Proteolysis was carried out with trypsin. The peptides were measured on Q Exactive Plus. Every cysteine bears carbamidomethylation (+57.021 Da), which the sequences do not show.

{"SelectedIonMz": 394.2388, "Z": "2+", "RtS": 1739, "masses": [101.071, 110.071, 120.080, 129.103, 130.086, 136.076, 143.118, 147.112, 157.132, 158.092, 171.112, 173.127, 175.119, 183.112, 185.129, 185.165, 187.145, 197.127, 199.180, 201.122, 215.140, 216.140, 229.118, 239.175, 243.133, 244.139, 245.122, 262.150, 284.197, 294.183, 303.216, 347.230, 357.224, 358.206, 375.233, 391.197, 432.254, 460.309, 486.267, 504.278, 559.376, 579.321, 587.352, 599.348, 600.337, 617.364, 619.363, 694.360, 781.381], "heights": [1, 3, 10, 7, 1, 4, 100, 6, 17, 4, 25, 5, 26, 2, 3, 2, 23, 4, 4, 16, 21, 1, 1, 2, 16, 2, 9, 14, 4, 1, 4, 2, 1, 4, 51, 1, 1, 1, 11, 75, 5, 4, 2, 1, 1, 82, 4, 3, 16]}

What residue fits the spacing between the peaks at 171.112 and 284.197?
The gap amounts to 113.085; the matching residue is leucine or isoleucine (L/I) at residue mass 113.084.

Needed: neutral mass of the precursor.
Mass (neutral) 786.463 Da, computed as (m/z − 1.00728) × 2.

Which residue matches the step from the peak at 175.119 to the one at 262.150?
The step is 87.031; serine (S) has residue mass 87.032 and matches it.

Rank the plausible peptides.
GLLELSR
Probability: 98%

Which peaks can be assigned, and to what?
143.118: a2; 617.364: y5; 504.278: y4; 375.233: y3; 175.119: y1; 171.112: b2; 215.140: int(LE-28); 201.122: int(LS); 243.133: int(LE); 262.150: y2; 486.267: y4-18; 245.122: y2-17; 173.127: int(LS-28); 284.197: b3; 158.092: y1-17; 358.206: y3-17; 244.139: y2-18; 183.112: int(LS-18); 599.348: y5-18; 600.337: y5-17; 357.224: y3-18

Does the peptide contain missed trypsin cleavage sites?
Zero.

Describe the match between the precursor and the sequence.
With a calculated m/z of 394.2373, the error comes to +3.9 ppm.

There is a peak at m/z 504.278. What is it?
Ion: y4. m/z: 504.278. Corresponds to the last 4 residues (ELSR), charge 1+.